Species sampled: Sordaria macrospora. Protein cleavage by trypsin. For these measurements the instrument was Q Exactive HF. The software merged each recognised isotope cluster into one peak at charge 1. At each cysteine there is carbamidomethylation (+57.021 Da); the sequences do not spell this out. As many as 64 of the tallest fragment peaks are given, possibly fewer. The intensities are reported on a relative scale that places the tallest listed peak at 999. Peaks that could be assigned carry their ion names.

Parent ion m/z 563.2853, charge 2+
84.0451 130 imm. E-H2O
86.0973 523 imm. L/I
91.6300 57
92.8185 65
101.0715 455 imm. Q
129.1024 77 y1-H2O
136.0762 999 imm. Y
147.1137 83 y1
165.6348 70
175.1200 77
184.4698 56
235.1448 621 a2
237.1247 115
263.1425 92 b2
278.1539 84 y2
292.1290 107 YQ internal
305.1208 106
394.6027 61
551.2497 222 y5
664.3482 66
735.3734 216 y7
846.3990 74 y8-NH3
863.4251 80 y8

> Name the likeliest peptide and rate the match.
VYQALGSEMK [high]

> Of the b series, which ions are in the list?
b2.

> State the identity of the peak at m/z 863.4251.
m/z 863.4251 is due to y8, that is, the last 8 residues (QALGSEMK), charge 1+.

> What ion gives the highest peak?
Ion: imm. Y. m/z: 136.0762. Corresponds to the immonium ion of tyrosine.

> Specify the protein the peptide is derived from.
NAD-dependent epimerase/dehydratase domain-containing protein (SMACR_05176, A0A8S8ZSL4), residues 197 to 206.